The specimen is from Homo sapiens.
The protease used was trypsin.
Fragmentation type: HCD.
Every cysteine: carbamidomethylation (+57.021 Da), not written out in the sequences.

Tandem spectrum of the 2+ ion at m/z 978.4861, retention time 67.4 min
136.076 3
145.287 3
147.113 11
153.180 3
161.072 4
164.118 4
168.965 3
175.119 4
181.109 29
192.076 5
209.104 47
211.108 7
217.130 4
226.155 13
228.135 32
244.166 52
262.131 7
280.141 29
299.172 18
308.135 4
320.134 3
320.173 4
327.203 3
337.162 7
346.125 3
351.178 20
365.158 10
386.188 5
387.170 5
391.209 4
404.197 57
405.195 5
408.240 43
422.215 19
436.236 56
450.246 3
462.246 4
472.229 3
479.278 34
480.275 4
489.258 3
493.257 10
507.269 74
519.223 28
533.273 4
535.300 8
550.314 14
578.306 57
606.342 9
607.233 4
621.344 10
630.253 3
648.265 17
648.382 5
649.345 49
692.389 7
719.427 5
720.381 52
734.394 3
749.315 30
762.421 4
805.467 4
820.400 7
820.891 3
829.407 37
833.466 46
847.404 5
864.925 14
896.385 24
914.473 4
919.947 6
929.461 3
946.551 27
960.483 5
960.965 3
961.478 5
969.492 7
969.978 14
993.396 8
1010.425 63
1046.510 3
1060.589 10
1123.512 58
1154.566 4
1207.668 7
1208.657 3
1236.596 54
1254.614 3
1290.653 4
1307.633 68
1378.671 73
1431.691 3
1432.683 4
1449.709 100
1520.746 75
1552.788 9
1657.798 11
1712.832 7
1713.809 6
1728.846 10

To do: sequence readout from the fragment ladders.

The precursor ion at m/z 978.4861 carries charge 2+, so its neutral mass is 1954.958 Da.

y ions, from the C-terminus, starting at water plus a proton (19.018):
y1 147.113: +128.095 = K
y2 244.166: +97.053 = P
y3 404.197: +160.031 = C(+57.02)
y4 519.223: +115.026 = D
y5 648.265: +129.042 = E
y6 749.315: +101.050 = T
y7 896.385: +147.070 = F
y8 1010.425: +114.040 = N
y9 1123.512: +113.087 = L/I
y10 1236.596: +113.084 = L/I
y11 1307.633: +71.037 = A
y12 1378.671: +71.038 = A
y13 1449.709: +71.038 = A
y14 1520.746: +71.037 = A
y15 1657.798: +137.052 = H
y16 1728.846: +71.048 = A
Subtract the last y ion from the whole peptide (MH+): 227.12 = tentatively A + R, or L/I + N, or Q + V, order unknown

Reading the b ions from the N-terminus, with a proton (1.007) as the start:
b2 228.135: +227.128 = tentatively A + R, or L/I + N, or Q + V, order unknown
b3 299.172: +71.037 = A
b4 436.236: +137.064 = H
b5 507.269: +71.033 = A
b6 578.306: +71.037 = A
b7 649.345: +71.039 = A
b8 720.381: +71.036 = A
b9 833.466: +113.085 = L/I
b10 946.551: +113.085 = L/I
b11 1060.589: +114.038 = N
b12 1207.668: +147.079 = F
b 1552.788: +345.120 = unidentified residues
Gap from the last b ion to MH+ - H2O: 385.17 = unidentified residues

Partial sequence: (227.128 Da)AHAAAALLNFTEDCPK. Mass does not tell L from I, so L stands for either.

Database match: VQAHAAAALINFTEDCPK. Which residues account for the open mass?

- VQ: calculated 227.127, observed 227.128
The peptide's calculated mass is 1954.957 Da.

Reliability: secure, 99%
Matched peaks: 1449.709 is y13; 1520.746 is y14; 507.269 is b5; 1378.671 is y12; 1307.633 is y11; 1010.425 is y8; 1123.512 is y9; 404.197 is y3; 578.306 is b6; 436.236 is b4; 1236.596 is y10; 720.381 is b8; 244.166 is y2; 649.345 is b7; 209.104 is internal-AH; 833.466 is b9; 408.240 is a4; 829.407 is y15++; 228.135 is b2; 749.315 is y6; 280.141 is internal-AHA; 181.109 is internal-AH-CO; 519.223 is y4; 946.551 is b10; 896.385 is y7; 351.178 is internal-AHAA; 299.172 is b3; 648.265 is y5; 864.925 is y16++; 969.978 is p-NH3++; 550.314 is a6; 226.155 is y2-H2O; 147.113 is y1; 1657.798 is y15; 1728.846 is y16; 1060.589 is b11; 1552.788 is b15; 993.396 is y8-NH3; 337.162 is internal-QAH; 1207.668 is b12; 211.108 is b2-NH3; 969.492 is p-H2O++; 692.389 is a8; 820.400 is y15-H2O++; 919.947 is y17-H2O++; 386.188 is y3-H2O; 387.170 is y3-NH3; 805.467 is a9; 1432.683 is y13-NH3; 630.253 is y5-H2O; 327.203 is internal-AAAL; 489.258 is b5-H2O; 820.891 is y15-NH3++; 346.125 is internal-TED; 1431.691 is y13-H2O